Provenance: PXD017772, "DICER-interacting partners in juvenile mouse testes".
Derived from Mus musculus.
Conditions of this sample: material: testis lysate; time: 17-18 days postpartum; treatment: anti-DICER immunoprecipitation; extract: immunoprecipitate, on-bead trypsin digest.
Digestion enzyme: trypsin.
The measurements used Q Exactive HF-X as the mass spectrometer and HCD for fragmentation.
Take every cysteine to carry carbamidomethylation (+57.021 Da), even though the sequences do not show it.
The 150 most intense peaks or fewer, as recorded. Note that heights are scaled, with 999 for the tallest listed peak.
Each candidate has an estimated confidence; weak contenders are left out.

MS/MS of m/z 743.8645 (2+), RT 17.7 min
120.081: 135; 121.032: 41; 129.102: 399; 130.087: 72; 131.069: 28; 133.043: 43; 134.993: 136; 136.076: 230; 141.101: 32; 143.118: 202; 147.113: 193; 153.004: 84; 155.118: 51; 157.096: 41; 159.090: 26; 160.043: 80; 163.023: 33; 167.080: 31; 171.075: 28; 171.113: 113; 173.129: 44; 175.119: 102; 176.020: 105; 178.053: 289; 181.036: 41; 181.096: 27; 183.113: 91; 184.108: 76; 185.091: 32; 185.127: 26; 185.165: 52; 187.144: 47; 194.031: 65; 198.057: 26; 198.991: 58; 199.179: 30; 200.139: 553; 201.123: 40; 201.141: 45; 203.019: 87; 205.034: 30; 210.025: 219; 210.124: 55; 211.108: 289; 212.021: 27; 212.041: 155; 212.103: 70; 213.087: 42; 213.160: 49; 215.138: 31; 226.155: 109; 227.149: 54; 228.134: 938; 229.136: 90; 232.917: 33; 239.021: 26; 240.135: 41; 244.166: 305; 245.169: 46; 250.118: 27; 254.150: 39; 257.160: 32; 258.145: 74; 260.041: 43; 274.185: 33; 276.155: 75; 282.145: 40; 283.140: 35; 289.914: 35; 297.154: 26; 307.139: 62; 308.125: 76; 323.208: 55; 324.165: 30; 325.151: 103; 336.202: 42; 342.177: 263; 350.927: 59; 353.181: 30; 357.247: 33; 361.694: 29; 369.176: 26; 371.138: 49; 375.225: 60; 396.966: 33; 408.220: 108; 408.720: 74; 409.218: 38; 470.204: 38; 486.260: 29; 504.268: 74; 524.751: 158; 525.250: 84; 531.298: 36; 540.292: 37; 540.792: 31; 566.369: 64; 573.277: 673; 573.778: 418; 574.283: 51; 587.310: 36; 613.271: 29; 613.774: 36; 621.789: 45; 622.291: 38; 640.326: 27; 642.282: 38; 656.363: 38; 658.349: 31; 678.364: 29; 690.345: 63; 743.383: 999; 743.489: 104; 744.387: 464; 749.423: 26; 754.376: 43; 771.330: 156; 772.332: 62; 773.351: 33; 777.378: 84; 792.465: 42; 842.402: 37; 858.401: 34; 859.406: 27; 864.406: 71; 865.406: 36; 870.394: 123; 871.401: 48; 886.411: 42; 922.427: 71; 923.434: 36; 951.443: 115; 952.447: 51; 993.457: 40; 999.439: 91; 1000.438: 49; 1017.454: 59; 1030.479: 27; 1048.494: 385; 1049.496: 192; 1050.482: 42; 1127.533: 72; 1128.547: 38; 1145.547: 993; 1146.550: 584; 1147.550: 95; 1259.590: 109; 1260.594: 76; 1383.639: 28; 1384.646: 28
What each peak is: 147.11 y1 | 276.16 y2 | 375.23 y3 | 504.27 y4 | 690.35 y5 | 777.38 y6 | 864.41 y7 | 951.44 y8 | 1048.49 y9 | 524.75 y9²⁺ | 1145.55 y10 | 573.28 y10²⁺ | 1259.59 y11 | 228.13 b2 | 342.18 b3 | 129.10 y1-H2O | 130.09 y1-NH3 | 258.15 y2-H2O | 486.26 y4-H2O | 1030.48 y9-H2O | 1127.53 y10-H2O | 621.79 y11-NH3²⁺ | 210.12 b2-H2O | 211.11 b2-NH3 | 324.17 b3-H2O | 325.15 b3-NH3 | 200.14 a2 | 157.10 int PS-CO | 167.08 int PS-H2O | 184.11 int NP-CO | 185.09 int PS | 212.10 int NP | 282.15 int PPS | 369.18 int PPSS | 159.09 immonium W | 201.14 a2+i | 229.14 b2+i | 525.25 y9²⁺+i | 573.78 y10²⁺+i | 574.28 y10²⁺+2i | 622.29 y11-NH3²⁺+i | 865.41 y7+i | 952.45 y8+i | 1049.50 y9+i | 1146.55 y10+i | 1147.55 y10+2i | 1260.59 y11+i
Interpretation: NLNPPSSSWEVEK [99%]
Theoretical neutral mass: 1485.7100 Da
Precursor mass error: +3.0 ppm
Intensity explained: 51%
Backbone bonds with an ion: 11 of 12
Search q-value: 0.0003
Source protein: 5-azacytidine-induced protein 2 (Azi2, Q9QYP6)
Location: 151-163
Taxon: Mus musculus
Measured neutral mass: 1485.714 Da